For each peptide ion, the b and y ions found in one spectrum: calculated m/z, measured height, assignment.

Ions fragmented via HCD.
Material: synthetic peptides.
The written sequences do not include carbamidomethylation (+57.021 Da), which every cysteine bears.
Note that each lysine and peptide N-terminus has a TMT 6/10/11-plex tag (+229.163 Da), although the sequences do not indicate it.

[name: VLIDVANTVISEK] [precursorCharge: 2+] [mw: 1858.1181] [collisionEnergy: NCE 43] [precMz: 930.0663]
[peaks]
329.24 = 100.0% [b1+]
670.43 = 100.0% [b4+]
442.32 = 74.0% [b2+]
376.28 = 38.0% [y1+]
592.35 = 36.0% [y3+]
555.41 = 23.0% [b3+]
705.43 = 22.0% [y4+]
769.50 = 21.0% [b5+]
505.32 = 14.0% [y2+]
840.54 = 14.0% [b6+]
954.58 = 10.0% [b7+]
804.50 = 8.0% [y5+]
1090.63 = 6.0% [y8+]
905.55 = 5.0% [y6+]
1019.59 = 5.0% [y7+]
1055.63 = 5.0% [b8+]
1189.70 = 4.0% [y9+]
1304.73 = 3.0% [y10+]
1154.70 = 2.0% [b9+]
1267.78 = 2.0% [b10+]
1417.81 = 2.0% [y11+]

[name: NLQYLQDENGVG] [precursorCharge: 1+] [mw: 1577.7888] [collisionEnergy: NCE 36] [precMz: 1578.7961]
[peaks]
585.36 = 100.0% [b3+]
748.42 = 56.0% [b4+]
344.21 = 52.0% [b1+]
457.30 = 41.0% [b2+]
861.50 = 22.0% [b5+]
1104.59 = 18.0% [b7+]
989.56 = 11.0% [b6+]

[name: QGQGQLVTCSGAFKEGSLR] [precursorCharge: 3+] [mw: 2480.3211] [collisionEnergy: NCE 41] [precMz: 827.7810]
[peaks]
728.39 = 100.0% [b5+]
175.12 = 75.0% [y1+]
358.23 = 69.0% [b1+]
543.31 = 66.0% [b3+]
600.33 = 60.0% [b4+]
415.25 = 49.0% [b2+]
841.47 = 24.0% [b6+]
120.08 = 20.0% [imm. F]
288.20 = 8.0% [y2+]
561.30 = 8.0% [y5+]
940.54 = 6.0% [b7+]
1280.72 = 5.0% [y10+]
375.24 = 4.0% [y3+]
918.56 = 4.0% [y6+]
1193.68 = 4.0% [y9+]
1440.75 = 4.0% [y11+]
1541.79 = 4.0% [y12+]
771.40 = 3.0% [y12++]
1065.63 = 3.0% [y7+]

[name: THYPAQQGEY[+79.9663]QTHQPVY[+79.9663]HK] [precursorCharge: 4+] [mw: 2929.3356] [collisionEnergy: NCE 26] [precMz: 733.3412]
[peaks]
767.34 = 100.0% [y16+++]
938.41 = 93.0% [y12++]
464.25 = 89.0% [b6++]
528.28 = 87.0% [b7++]
631.34 = 86.0% [b3+]
476.75 = 60.0% [y5++]
400.22 = 53.0% [b5++]
468.28 = 41.0% [b2+]
660.29 = 38.0% [b14+++]
821.70 = 31.0% [y17+++]
625.94 = 29.0% [y12+++]
952.49 = 29.0% [y5+]
927.49 = 27.0% [b6+]
799.43 = 25.0% [b5+]
316.17 = 23.0% [b3++]
989.94 = 21.0% [b14++]
845.37 = 20.0% [y10++]
711.31 = 17.0% [y14+++]
621.31 = 16.0% [b9++]
364.70 = 14.0% [b4++]
376.28 = 14.0% [y1+]
556.79 = 14.0% [b8++]
513.33 = 13.0% [y2+]
909.89 = 13.0% [y11++]
609.31 = 12.0% [y7++]
1002.43 = 12.0% [y13++]
668.63 = 11.0% [y13+++]
540.78 = 9.0% [y6++]
925.91 = 9.0% [b13++]
806.68 = 8.0% [b17+++]
723.86 = 7.0% [y9++]
1101.98 = 7.0% [y15++]

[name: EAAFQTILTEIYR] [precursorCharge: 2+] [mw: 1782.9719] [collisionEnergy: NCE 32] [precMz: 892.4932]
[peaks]
359.21 = 100.0% [b1+]
430.25 = 67.0% [b2+]
175.12 = 63.0% [y1+]
501.29 = 61.0% [b3+]
451.27 = 40.0% [y3+]
648.36 = 35.0% [b4+]
776.41 = 30.0% [b5+]
877.46 = 24.0% [b6+]
794.44 = 19.0% [y6+]
681.36 = 15.0% [y5+]
990.55 = 15.0% [b7+]
1008.57 = 13.0% [y8+]
338.18 = 10.0% [y2+]
1103.63 = 10.0% [b8+]
1283.70 = 10.0% [y10+]
580.31 = 9.0% [y4+]
907.52 = 9.0% [y7+]
1136.63 = 7.0% [y9+]
1354.74 = 5.0% [y11+]

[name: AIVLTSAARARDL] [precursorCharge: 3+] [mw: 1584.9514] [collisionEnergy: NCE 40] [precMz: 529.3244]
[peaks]
513.36 = 100.0% [b3+]
414.29 = 68.0% [b2+]
626.44 = 28.0% [b4+]
301.21 = 27.0% [b1+]
586.84 = 10.0% [y11++]
474.27 = 9.0% [y4+]
592.37 = 6.0% [b10++]
480.76 = 5.0% [y9++]
727.49 = 5.0% [b5+]
556.85 = 3.0% [b9++]
960.52 = 3.0% [y9+]
132.10 = 2.0% [y1+]
247.13 = 2.0% [y2+]
403.23 = 2.0% [y3+]
537.31 = 2.0% [y10++]
430.24 = 1.0% [y8++]
630.37 = 1.0% [y5+]
1073.61 = 1.0% [y10+]

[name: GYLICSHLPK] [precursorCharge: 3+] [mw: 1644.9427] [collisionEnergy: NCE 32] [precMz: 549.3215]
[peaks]
473.33 = 100.0% [y2+]
530.78 = 31.0% [b7++]
923.49 = 23.0% [b6+]
586.41 = 14.0% [y3+]
376.28 = 13.0% [y1+]
563.34 = 12.0% [b3+]
676.42 = 11.0% [b4+]
836.45 = 11.0% [b5+]
587.32 = 9.0% [b8++]
237.17 = 2.0% [y2++]
362.24 = 2.0% [y4++]
450.26 = 2.0% [b2+]
485.77 = 2.0% [y6++]
723.47 = 2.0% [y4+]
810.50 = 2.0% [y5+]
1060.54 = 2.0% [b7+]
405.76 = 1.0% [y5++]

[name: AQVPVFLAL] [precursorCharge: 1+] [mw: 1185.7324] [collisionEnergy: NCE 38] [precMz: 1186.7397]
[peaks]
429.27 = 100.0% [b2+]
301.21 = 32.0% [b1+]
528.33 = 32.0% [b3+]
724.46 = 5.0% [b5+]
625.39 = 3.0% [b4+]
871.52 = 3.0% [b6+]
203.14 = 1.0% [y2+]

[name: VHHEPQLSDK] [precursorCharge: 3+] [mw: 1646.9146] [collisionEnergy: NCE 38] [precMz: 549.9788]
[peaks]
466.30 = 100.0% [b2+]
578.33 = 79.0% [y3+]
376.28 = 65.0% [y1+]
691.42 = 57.0% [y4+]
732.40 = 45.0% [b4+]
366.70 = 41.0% [b4++]
603.36 = 40.0% [b3+]
916.53 = 39.0% [y6+]
302.18 = 34.0% [b3++]
329.24 = 27.0% [b1+]
491.30 = 22.0% [y2+]
458.77 = 19.0% [y6++]
415.23 = 16.0% [b5++]
479.26 = 14.0% [b6++]
819.48 = 14.0% [y5+]

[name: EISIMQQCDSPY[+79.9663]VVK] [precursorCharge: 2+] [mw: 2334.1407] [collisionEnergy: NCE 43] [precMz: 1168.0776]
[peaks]
559.33 = 100.0% [b3+]
359.21 = 94.0% [b1+]
376.28 = 70.0% [y1+]
472.30 = 47.0% [b2+]
672.41 = 46.0% [b4+]
475.34 = 32.0% [y2+]
803.45 = 27.0% [b5+]
574.41 = 15.0% [y3+]
914.49 = 15.0% [y5+]
931.51 = 15.0% [b6+]
1001.53 = 8.0% [y6+]
1059.57 = 4.0% [b7+]
1334.63 = 4.0% [b9+]
817.44 = 2.0% [y4+]